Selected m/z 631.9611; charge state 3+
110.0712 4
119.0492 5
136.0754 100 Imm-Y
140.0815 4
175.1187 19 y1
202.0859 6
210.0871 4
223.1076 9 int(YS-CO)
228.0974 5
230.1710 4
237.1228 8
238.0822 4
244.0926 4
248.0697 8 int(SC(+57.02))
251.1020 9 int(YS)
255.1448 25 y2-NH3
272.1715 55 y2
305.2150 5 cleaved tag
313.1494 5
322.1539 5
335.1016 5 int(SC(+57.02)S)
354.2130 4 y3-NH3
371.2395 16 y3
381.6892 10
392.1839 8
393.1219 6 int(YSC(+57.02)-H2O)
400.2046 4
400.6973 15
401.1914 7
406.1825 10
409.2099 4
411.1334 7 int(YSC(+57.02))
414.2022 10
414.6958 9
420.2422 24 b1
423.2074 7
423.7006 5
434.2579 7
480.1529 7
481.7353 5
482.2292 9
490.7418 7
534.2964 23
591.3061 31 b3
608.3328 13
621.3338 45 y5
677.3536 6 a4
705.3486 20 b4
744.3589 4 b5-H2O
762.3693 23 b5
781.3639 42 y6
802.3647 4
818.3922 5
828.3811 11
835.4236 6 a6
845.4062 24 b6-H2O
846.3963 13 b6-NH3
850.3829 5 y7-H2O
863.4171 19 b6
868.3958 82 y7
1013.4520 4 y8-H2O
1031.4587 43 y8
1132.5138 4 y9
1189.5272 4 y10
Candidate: (+304.21)-DNGNGTYSC(+57.02)SYVPR, 99%
Modifications: a TMTpro tag on the N-terminus and carbamidomethylation on C9
Calculated monoisotopic mass: 1892.8648 Da
Matched intensity: 74%
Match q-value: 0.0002
Protein: Filamin-A (FLNA, P21333)
Residues: 725-738
Organism: Homo sapiens
Observed mass: 1892.861 Da
Stretches of unproven order: N2-G3, S10-Y11

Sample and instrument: Species sampled: Homo sapiens. Digested with trypsin. Dissociation method: HCD.